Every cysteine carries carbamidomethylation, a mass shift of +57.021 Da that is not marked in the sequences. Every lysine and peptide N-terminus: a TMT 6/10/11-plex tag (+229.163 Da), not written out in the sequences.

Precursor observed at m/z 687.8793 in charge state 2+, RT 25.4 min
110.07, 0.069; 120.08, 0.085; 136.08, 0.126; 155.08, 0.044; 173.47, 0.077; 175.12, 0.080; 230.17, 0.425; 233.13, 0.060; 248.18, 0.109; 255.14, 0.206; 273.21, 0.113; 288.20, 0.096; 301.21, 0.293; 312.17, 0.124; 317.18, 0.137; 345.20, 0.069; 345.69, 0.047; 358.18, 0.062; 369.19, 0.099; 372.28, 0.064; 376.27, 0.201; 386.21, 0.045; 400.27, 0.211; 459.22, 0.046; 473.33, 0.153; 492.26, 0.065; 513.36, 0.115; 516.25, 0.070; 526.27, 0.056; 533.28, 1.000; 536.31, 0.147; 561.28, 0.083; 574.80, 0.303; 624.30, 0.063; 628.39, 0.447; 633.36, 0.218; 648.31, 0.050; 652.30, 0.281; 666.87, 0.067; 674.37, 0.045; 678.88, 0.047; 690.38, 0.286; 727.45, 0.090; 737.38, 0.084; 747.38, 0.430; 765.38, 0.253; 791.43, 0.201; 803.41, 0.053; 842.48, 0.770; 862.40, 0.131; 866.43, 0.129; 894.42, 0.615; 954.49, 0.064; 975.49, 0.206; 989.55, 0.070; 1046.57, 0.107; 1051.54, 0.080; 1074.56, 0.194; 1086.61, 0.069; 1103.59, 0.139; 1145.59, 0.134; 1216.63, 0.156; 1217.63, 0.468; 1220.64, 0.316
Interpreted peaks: y1 +R = 175.12; y4 +GGP = 386.21; y5 +F = 533.28; y6 +D = 648.31; y7 +V = 747.38; y8 +D = 862.40; y9 +L = 975.49; y10 +V = 1074.56; b1 +A = 301.21; b2 +V = 400.27; b3 +L = 513.36; b4 +D = 628.39; b5 +V = 727.45; b6 +D = 842.48; b7 +F = 989.55; b8 +G = 1046.57; b9 +G = 1103.59; y2-NH3 = 255.14; y3-NH3 = 312.17; y4-NH3 = 369.19; y5-NH3 = 516.25; a1 = 273.21; a2 = 372.28; precursor-H2O 2+ = 678.88; internal-GP = 155.08; immonium F = 120.08; tag ion = 230.17
Proposed sequence: AVLDVDFGGPR, near certain, 99%
PTMs: only the fixed ones | Elemental formula: C59[13C]4H100N15[15N]O18 | Matched intensity: 51% | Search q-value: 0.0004 | From protein: Nuclear distribution protein PAC1 (PAC1, G0S3A8) | Position in protein: 158-168

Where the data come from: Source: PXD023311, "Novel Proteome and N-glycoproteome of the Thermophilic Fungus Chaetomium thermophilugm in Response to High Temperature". Sample origin: Thermochaetoides thermophila. Protein cleavage by trypsin. Setup: Q Exactive Plus, HCD.